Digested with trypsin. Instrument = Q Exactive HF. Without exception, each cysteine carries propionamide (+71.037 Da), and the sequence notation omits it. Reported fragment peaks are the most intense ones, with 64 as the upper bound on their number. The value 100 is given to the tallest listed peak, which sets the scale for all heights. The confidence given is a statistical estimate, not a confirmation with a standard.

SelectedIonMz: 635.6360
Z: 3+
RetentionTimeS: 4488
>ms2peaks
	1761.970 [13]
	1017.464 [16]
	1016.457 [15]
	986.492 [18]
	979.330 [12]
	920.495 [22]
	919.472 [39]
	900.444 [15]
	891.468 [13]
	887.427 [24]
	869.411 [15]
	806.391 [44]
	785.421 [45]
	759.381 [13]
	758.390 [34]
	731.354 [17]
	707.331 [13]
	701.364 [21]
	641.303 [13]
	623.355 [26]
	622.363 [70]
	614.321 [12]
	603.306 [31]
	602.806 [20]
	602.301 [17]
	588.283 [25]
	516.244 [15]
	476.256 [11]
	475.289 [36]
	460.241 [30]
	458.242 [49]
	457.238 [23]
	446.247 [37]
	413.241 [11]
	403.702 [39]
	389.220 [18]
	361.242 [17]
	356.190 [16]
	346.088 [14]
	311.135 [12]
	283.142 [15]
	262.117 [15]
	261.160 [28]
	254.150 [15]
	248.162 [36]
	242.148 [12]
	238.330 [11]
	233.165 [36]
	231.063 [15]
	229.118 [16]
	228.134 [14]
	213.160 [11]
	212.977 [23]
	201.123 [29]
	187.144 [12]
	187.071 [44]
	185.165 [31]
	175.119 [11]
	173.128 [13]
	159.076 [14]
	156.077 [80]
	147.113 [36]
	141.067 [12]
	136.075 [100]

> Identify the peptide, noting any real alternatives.
FLQSIGEDDDYFNLTK
Certainty: high

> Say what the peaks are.
136.075 (imm Y); 622.363 (y5); 458.242 (b4-H2O); 785.421 (y6); 233.165 (a2); 248.162 (y2); 147.113 (y1); 475.289 (y4); 261.160 (b2); 389.220 (b3); 361.242 (y3); 900.444 (y7); 346.088 (internal DDD); 476.256 (b4)

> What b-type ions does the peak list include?
b2, b3 and b4.